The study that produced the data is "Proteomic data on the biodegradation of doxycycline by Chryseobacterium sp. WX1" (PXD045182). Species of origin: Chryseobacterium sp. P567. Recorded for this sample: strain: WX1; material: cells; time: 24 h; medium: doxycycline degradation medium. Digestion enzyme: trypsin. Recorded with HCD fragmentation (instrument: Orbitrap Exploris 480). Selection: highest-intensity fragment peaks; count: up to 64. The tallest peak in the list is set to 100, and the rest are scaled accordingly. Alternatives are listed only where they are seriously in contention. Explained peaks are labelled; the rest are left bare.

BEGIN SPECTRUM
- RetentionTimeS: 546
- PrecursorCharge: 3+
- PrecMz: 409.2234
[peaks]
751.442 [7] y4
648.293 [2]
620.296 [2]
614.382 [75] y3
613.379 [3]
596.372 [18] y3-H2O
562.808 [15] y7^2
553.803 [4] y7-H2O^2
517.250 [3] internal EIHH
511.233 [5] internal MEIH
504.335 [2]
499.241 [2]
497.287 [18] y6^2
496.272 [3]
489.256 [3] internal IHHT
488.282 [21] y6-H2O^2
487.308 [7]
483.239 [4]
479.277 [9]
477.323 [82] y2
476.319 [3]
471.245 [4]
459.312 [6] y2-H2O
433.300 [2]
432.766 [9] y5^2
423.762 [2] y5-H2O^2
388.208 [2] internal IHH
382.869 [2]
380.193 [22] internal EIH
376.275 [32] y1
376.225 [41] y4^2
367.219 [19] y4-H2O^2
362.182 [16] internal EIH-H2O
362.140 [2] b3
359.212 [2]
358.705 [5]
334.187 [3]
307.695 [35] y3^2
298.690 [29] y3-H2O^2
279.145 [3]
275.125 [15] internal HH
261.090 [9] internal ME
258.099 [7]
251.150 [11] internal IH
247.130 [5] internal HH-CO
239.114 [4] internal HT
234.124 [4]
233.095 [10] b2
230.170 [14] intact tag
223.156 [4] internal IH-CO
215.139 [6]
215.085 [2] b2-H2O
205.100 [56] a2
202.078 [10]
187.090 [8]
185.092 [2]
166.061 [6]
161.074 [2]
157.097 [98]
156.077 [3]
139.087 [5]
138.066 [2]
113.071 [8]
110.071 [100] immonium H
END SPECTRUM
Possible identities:
#1 TMEIHHTK[+229.1629] (prob. 99%)
Modified residues: a TMT 6/10/11-plex tag on K8
Molecular formula: C50[13C]4H89N14[15N]O15S
Monoisotopic mass: 1224.6488 Da
Intensity explained: 76%
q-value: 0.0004